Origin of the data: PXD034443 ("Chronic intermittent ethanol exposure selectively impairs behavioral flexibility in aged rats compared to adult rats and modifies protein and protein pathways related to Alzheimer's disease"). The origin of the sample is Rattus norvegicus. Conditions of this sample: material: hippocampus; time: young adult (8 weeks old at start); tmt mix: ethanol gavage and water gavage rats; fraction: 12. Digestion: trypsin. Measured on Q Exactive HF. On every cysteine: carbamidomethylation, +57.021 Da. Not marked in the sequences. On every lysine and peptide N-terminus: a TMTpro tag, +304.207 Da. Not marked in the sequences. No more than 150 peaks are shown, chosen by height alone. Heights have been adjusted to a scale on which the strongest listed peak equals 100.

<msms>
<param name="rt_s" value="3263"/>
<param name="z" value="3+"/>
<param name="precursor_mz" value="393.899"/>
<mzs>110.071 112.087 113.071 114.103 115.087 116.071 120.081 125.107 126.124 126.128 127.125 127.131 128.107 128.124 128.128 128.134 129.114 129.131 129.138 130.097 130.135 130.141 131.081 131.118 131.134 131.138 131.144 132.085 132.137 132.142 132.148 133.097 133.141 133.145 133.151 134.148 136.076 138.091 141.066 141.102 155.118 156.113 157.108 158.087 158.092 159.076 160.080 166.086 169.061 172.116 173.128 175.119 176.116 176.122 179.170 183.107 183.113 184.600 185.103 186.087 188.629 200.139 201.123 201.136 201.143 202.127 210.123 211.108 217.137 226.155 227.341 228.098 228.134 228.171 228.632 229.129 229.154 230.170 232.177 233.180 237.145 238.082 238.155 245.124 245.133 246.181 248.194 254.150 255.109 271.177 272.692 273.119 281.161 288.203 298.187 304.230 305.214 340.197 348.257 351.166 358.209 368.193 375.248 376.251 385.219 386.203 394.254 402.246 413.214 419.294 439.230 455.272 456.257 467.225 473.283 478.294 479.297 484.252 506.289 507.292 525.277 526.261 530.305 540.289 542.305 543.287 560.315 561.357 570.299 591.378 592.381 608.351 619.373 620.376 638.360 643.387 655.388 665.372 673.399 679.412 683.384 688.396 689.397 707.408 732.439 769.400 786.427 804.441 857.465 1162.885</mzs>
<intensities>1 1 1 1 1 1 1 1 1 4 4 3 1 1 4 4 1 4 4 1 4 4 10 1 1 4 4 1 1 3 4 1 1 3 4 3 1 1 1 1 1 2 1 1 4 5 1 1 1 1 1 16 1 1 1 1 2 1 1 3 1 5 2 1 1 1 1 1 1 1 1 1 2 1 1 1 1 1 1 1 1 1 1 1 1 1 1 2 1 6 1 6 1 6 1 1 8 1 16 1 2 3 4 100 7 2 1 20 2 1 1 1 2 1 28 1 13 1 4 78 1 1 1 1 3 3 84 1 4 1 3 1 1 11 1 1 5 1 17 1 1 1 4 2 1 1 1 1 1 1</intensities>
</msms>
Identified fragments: {"175.119": "y1", "288.203": "y2", "402.246": "y3", "473.283": "y4", "237.145": "y4++", "560.315": "y5", "673.399": "y6", "804.441": "y7", "376.251": "b1", "507.292": "b2", "620.376": "b3", "707.408": "b4", "157.108": "y1-H2O", "158.092": "y1-NH3", "271.177": "y2-NH3", "385.219": "y3-NH3", "455.272": "y4-H2O", "456.257": "y4-NH3", "228.632": "y4-NH3++", "542.305": "y5-H2O", "543.287": "y5-NH3", "655.388": "y6-H2O", "786.427": "y7-H2O", "689.397": "b4-H2O", "348.257": "a1", "479.297": "a2", "592.381": "a3", "679.412": "a4", "131.081": "internal SA-CO", "141.066": "internal SA-H2O", "159.076": "internal SA", "173.128": "internal LS-CO", "183.113": "internal LS-H2O", "186.087": "internal AN", "200.139": "internal NI-CO", "201.123": "internal LS", "217.137": "internal ML-CO", "228.134": "internal NI", "245.133": "internal ML", "255.109": "internal SAN-H2O", "273.119": "internal SAN", "386.203": "internal LSAN", "112.087": "Imm-R-NH3", "129.114": "Imm-R", "305.214": "intact tag", "126.124": "reporter", "126.128": "reporter", "127.125": "reporter", "127.131": "reporter", "128.124": "reporter", "128.128": "reporter", "128.134": "reporter", "129.131": "reporter", "129.138": "reporter", "130.135": "reporter", "130.141": "reporter", "131.134": "reporter", "131.138": "reporter", "131.144": "reporter", "132.137": "reporter", "132.142": "reporter", "132.148": "reporter", "133.141": "reporter", "133.145": "reporter", "133.151": "reporter", "134.148": "reporter", "160.080": "internal SA isotope", "176.122": "y1 isotope", "201.143": "internal NI-CO isotope", "202.127": "internal LS isotope"}
Top hit: AMLSANIR
How sure: very high
Modifications: only the fixed ones; Intensity explained: 90%; Bond coverage: 7 of 7; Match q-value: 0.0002; Residues whose order the peaks leave open: none